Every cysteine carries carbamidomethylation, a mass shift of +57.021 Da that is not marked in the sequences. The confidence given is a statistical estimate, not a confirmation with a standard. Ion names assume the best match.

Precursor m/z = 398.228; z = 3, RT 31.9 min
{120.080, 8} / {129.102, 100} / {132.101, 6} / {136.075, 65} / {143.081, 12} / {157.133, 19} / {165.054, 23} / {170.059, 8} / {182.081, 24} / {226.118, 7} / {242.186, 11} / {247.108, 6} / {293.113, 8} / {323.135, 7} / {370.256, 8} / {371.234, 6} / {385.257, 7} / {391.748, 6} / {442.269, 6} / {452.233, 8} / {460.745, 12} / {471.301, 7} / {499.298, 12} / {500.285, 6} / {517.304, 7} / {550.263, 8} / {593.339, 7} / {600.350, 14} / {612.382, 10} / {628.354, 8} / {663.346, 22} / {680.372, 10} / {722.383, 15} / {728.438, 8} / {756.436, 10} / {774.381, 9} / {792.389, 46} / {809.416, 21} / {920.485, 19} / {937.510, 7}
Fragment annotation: 136.075 Y immonium, 143.081 b2, 182.081 y1, 242.186 int(LK), 293.113 y2-NH3, 391.748 b7 2+, 442.269 b8 2+, 460.745 y7-NH3 2+, 499.298 int(IRTQ), 500.285 int(EIRT), 550.263 y4-NH3, 663.346 y5-NH3, 680.372 y5, 792.389 y6-NH3, 809.416 y6, 920.485 y7-NH3, 937.510 y7
Top candidate: AALKEIRTQY
How sure: confident
Lower-ranked matches: none close
Elemental formula: C53H89N15O16
Intensity explained: 49%
Cleavages seen: 7 of 9
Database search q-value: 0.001
From protein: Glial fibrillary acidic protein (GFAP, P14136)
Protein positions: 233-242
Species: Homo sapiens
Cleavage: one end was not made by the enzyme
Order not shown by the fragments: I6-R7

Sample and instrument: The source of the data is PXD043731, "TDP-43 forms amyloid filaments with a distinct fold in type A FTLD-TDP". Sample species: Homo sapiens. The sample was digested using chymotrypsin. Instrument: Orbitrap Eclipse, HCD.